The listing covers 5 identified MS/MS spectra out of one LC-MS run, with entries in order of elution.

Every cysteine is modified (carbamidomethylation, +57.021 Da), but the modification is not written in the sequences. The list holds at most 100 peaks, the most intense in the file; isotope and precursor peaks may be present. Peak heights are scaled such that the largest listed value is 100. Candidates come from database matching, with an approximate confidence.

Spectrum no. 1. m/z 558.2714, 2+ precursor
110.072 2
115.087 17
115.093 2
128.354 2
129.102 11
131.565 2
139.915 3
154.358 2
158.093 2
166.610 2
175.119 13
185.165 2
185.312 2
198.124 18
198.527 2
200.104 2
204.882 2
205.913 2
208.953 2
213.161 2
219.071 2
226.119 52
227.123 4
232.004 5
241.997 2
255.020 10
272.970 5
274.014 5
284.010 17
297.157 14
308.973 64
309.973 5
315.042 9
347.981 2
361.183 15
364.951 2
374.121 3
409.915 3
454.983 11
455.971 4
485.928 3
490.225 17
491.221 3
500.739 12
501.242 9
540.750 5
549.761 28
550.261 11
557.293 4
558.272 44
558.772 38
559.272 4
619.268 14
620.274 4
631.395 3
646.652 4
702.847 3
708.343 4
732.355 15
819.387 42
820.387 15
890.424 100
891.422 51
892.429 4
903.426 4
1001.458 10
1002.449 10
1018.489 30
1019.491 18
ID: PQASLEEGER
Confidence in the match: 0.99
Theoretical neutral mass: 1114.5255 Da
Taxon: Homo sapiens
Order not fixed by the main ion series: G8-E9
Fragment assignments:
mz,ion
175.119,y1+
361.183,y3+
490.225,y4+
619.268,y5+
732.355,y6+
819.387,y7+
890.424,y8+
1018.489,y9+
226.119,b2+
297.157,b3+
158.093,y1-NH3+
1001.458,y9-NH3+
500.739,y9-H2O++
198.124,a2+
549.761,precursor-NH3++
558.272,precursor++
200.104,internal QA
227.123,b2+ isotope
501.242,y9-H2O++ isotope
550.261,precursor-NH3++ isotope
558.772,precursor++ isotope
559.272,precursor++ 2nd isotope
620.274,y5+ isotope
820.387,y7+ isotope
891.422,y8+ isotope
892.429,y8+ 2nd isotope
1019.491,y9+ isotope

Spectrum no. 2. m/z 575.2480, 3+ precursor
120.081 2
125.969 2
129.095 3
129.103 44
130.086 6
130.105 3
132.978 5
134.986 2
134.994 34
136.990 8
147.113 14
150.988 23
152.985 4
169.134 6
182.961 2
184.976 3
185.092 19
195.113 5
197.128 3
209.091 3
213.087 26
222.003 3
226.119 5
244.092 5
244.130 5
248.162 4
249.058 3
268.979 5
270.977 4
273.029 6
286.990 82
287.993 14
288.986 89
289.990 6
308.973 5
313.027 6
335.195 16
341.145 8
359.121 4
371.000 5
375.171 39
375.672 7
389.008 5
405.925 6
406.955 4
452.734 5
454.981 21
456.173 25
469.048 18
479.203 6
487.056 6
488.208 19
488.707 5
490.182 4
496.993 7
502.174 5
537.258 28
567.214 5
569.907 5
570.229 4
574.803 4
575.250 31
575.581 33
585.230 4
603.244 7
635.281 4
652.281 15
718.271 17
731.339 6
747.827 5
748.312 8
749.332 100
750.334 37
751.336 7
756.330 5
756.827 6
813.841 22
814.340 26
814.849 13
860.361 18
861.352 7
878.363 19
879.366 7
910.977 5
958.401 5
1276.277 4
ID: PDQDFDKEPDSDSTK
Confidence in the match: 0.99
Theoretical neutral mass: 1722.7221 Da
Taxon: Homo sapiens
Order not fixed by the main ion series: S11-D12
Fragment assignments:
mz,ion
147.113,y1+
248.162,y2+
335.195,y3+
537.258,y5+
652.281,y6+
749.332,y7+
375.171,y7++
878.363,y8+
756.330,y13++
813.841,y14++
213.087,b2+
341.145,b3+
456.173,b4+
603.244,b5+
718.271,b6+
488.208,b8++
129.103,y1-H2O+
130.086,y1-NH3+
860.361,y8-H2O+
861.352,y8-NH3+
747.827,y13-NH3++
585.230,b5-H2O+
479.203,b8-H2O++
185.092,a2+
575.250,precursor+++
244.092,internal DQ
244.130,internal DK
359.121,internal DQD
120.081,immonium F
130.105,y1-H2O+ isotope
375.672,y7++ isotope
488.707,b8++ isotope
575.581,precursor+++ isotope
750.334,y7+ isotope
751.336,y7+ 2nd isotope
756.827,y13++ isotope
814.340,y14++ isotope
814.849,y14++ 2nd isotope
879.366,y8+ isotope

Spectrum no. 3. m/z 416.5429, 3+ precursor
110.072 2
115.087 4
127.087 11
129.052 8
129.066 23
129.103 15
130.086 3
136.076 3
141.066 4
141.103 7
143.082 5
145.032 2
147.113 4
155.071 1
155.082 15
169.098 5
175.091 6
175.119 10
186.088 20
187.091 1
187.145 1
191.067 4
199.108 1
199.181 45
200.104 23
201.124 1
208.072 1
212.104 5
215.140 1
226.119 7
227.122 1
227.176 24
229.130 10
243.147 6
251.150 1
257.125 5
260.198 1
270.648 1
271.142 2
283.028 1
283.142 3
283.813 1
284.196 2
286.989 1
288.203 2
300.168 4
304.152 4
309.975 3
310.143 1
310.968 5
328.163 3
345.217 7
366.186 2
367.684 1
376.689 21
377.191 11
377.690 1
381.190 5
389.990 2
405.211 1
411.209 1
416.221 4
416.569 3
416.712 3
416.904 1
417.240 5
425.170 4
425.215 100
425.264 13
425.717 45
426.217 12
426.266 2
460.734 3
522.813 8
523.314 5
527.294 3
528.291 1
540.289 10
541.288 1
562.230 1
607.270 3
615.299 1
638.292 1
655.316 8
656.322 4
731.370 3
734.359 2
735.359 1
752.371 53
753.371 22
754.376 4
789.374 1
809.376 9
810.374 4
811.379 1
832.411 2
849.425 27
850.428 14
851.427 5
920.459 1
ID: GAGAAAPPDDHLR
Confidence in the match: 0.99
Theoretical neutral mass: 1246.6054 Da
Taxon: Homo sapiens
Order not fixed by the main ion series: G1-A2
Fragment assignments:
mz,ion
175.119,y1+
288.203,y2+
425.264,y3+
540.289,y4+
270.648,y4++
655.316,y5+
752.371,y6+
376.689,y6++
849.425,y7+
425.215,y7++
920.459,y8+
460.734,y8++
129.066,b2+
186.088,b3+
257.125,b4+
328.163,b5+
638.292,y5-NH3+
734.359,y6-H2O+
367.684,y6-H2O++
381.190,b6-H2O+
229.130,a4+
300.168,a5+
115.087,internal AA-CO
141.103,internal AP-CO
143.082,internal AA
169.098,internal AP
200.104,internal AGA
251.150,internal HL
271.142,internal AGAA
310.143,internal PPD
425.170,internal PPDD
562.230,internal PPDDH
110.072,immonium H
187.091,b3+ isotope
377.191,y6++ isotope
377.690,y6++ 2nd isotope
425.717,y7++ isotope
426.217,y7++ 2nd isotope
426.266,y3+ isotope
541.288,y4+ isotope
656.322,y5+ isotope
735.359,y6-H2O+ isotope
753.371,y6+ isotope
754.376,y6+ 2nd isotope
850.428,y7+ isotope
851.427,y7+ 2nd isotope

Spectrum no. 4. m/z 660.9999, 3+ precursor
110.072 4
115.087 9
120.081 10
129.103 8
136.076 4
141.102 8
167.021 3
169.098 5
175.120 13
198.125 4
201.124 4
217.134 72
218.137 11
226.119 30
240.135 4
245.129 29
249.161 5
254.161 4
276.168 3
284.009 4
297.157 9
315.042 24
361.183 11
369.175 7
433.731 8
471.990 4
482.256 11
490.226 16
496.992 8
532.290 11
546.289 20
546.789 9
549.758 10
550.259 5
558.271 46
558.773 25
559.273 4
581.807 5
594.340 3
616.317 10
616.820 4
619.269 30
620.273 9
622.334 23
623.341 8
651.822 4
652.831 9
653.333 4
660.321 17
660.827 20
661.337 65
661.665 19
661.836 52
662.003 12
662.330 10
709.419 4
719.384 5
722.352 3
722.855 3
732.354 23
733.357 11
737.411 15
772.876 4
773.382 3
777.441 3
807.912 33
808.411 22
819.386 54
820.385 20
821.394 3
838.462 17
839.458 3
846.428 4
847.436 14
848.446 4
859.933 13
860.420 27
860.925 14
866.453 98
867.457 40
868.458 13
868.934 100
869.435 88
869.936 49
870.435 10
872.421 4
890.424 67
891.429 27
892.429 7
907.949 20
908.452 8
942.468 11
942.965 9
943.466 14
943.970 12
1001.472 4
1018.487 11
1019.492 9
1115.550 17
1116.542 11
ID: PFPRPAAEPQASLEEGER
Confidence in the match: 0.99
Theoretical neutral mass: 1979.9701 Da
Taxon: Homo sapiens
Order not fixed by the main ion series: P3-A7, G16-E17
Fragment assignments:
mz,ion
175.120,y1+
361.183,y3+
490.226,y4+
619.269,y5+
732.354,y6+
819.386,y7+
890.424,y8+
1018.487,y9+
558.271,y10++
868.934,y16++
942.468,y17++
245.129,b2+
737.411,b7+
866.453,b8+
433.731,b8++
482.256,b9++
546.289,b10++
581.807,b11++
872.421,y8-H2O+
549.758,y10-NH3++
859.933,y16-H2O++
860.420,y16-NH3++
616.317,b12-H2O++
217.134,a2+
709.419,a7+
838.462,a8+
141.102,internal PA-CO
169.098,internal PA
198.125,internal PQ-CO
201.124,internal SL
226.119,internal PQ
240.135,internal PAA
254.161,internal PR
297.157,internal PQA
369.175,internal PAAE
622.334,internal PRPAAE
120.081,immonium F
218.137,a2+ isotope
546.789,b10++ isotope
550.259,y10-NH3++ isotope
558.773,y10++ isotope
559.273,y10++ 2nd isotope
616.820,b12-H2O++ isotope
620.273,y5+ isotope
623.341,internal PRPAAE isotope
733.357,y6+ isotope
820.385,y7+ isotope
821.394,y7+ 2nd isotope
839.458,a8+ isotope
860.925,y16-NH3++ isotope
867.457,b8+ isotope
868.458,b8+ 2nd isotope
869.435,y16++ isotope
869.936,y16++ 2nd isotope
870.435,y16++ 3rd isotope
891.429,y8+ isotope
892.429,y8+ 2nd isotope
942.965,y17++ isotope
943.466,y17++ 2nd isotope
943.970,y17++ 3rd isotope
1019.492,y9+ isotope

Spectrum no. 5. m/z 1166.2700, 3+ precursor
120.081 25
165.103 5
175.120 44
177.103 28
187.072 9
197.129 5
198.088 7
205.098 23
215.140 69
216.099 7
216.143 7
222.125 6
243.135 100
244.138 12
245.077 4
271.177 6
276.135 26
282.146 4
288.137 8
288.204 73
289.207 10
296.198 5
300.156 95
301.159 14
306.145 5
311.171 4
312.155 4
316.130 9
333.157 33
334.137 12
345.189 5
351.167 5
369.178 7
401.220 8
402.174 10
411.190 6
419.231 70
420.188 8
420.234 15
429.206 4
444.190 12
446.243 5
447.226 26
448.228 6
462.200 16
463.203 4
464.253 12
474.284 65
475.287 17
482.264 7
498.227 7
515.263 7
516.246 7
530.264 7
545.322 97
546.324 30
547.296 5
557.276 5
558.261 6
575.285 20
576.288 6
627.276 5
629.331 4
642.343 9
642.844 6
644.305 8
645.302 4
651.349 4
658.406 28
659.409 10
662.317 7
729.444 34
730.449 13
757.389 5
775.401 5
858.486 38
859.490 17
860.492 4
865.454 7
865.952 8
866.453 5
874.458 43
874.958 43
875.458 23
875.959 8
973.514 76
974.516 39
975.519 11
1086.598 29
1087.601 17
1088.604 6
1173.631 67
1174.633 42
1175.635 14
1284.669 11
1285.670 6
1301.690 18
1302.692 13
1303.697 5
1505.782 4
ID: PPSARSASQGARPLSTGKLEGFQSIDEAIAWLR
Confidence in the match: 0.90
Theoretical neutral mass: 3495.8223 Da
Taxon: Homo sapiens
Order not fixed by the main ion series: P1-S3, A4-K18, L19-E20, G21-F22
Fragment assignments:
mz,ion
175.120,y1+
288.204,y2+
474.284,y3+
545.322,y4+
658.406,y5+
729.444,y6+
858.486,y7+
973.514,y8+
1086.598,y9+
1173.631,y10+
1301.690,y11+
651.349,y11++
1505.782,y13+
874.458,y15++
282.146,b3+
271.177,y2-NH3+
1284.669,y11-NH3+
642.343,y11-H2O++
865.454,y15-H2O++
177.103,b2-H2O+
187.072,internal EG
198.088,internal SQ-H2O
205.098,internal GF
215.140,internal LE-CO
216.099,internal SQ
243.135,internal LE
245.077,internal DE
276.135,internal FQ
300.156,internal LEG
333.157,internal GFQ
420.188,internal GFQS
447.226,internal LEGF
462.200,internal EGFQ
120.081,immonium F
216.143,internal LE-CO isotope
244.138,internal LE isotope
289.207,y2+ isotope
301.159,internal LEG isotope
448.228,internal LEGF isotope
463.203,internal EGFQ isotope
475.287,y3+ isotope
546.324,y4+ isotope
642.844,y11-H2O++ isotope
659.409,y5+ isotope
730.449,y6+ isotope
859.490,y7+ isotope
860.492,y7+ 2nd isotope
865.952,y15-H2O++ isotope
866.453,y15-H2O++ 2nd isotope
874.958,y15++ isotope
875.458,y15++ 2nd isotope
875.959,y15++ 3rd isotope
974.516,y8+ isotope
975.519,y8+ 2nd isotope
1087.601,y9+ isotope
1088.604,y9+ 2nd isotope
1174.633,y10+ isotope
1175.635,y10+ 2nd isotope
1285.670,y11-NH3+ isotope
1302.692,y11+ isotope
1303.697,y11+ 2nd isotope

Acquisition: Sample origin: Homo sapiens. Tandem mass spectra were obtained by HCD.